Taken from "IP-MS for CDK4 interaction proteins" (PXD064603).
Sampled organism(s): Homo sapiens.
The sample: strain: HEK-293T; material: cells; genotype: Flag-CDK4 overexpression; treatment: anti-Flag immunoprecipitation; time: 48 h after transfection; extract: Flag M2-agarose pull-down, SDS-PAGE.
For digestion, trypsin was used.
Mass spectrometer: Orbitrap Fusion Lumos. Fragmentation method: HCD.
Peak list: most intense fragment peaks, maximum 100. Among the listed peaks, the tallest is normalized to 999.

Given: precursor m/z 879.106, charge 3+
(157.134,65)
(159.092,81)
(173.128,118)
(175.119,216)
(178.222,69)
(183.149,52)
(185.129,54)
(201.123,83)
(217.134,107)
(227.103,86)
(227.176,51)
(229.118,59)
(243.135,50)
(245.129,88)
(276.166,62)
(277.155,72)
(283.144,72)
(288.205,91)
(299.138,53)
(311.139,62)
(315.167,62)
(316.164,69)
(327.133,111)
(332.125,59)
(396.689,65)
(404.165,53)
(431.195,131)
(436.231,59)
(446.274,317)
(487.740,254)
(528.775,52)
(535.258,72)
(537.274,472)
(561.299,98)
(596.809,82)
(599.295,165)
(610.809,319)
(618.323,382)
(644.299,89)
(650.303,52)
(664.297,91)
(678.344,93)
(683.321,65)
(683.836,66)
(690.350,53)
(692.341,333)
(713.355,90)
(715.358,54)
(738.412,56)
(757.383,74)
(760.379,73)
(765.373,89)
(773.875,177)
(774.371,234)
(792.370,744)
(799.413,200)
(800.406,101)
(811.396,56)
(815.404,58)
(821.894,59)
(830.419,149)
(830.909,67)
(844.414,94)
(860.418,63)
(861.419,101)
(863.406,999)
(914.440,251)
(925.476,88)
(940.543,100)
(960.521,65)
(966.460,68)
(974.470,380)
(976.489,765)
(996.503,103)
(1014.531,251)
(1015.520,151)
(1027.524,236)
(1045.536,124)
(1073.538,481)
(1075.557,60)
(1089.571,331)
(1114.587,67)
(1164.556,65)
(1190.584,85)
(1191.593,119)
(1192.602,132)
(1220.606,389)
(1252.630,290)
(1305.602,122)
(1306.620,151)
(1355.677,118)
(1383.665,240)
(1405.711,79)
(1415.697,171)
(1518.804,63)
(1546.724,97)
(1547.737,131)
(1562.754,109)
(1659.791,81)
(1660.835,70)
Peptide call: RPASEATFNVFYYLLAC[Propionamide]GDGTLR
Conf.: very likely
Modified residues: propionamide on C17
Chemical formula: C119H179N31O35S
Calculated monoisotopic mass: 2634.2901 Da
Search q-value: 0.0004
Taxon: Homo sapiens
Measured neutral mass: 2634.296 Da
Stretches of unproven order: R1-P2, A3-T7, G20-T21
Annotation: y8 863.406, y9 976.489, y7 792.370, b10 1073.538, b10 2+ 537.274, b11 1220.606, y6 618.323, b9 974.470, b12 2+ 692.341, y10 1089.571, b11 2+ 610.809, y4 446.274, y11 1252.630, b9 2+ 487.740, b12 1383.665, y7-H2O 774.371, y1 175.119, b13 2+ 773.875, y12 1415.697, b14 2+ 830.419, b13 iso1 1547.737, a10 1045.536, y21 2+ 1191.593, a12 1355.677, internal YY 327.133, y13 1562.754, y5 561.299, b13 1546.724, y2 288.205, b7 713.355, b14 1659.791, internal YL 277.155, internal FY-CO 283.144, b12-NH3 2+ 683.836, b12-H2O 2+ 683.321, internal LA-CO 157.134, y7 2+ 396.689, b8 860.418, internal FY 311.139, b14-NH3 2+ 821.894, internal LA 185.129, internal YY-CO 299.138, internal LL 227.176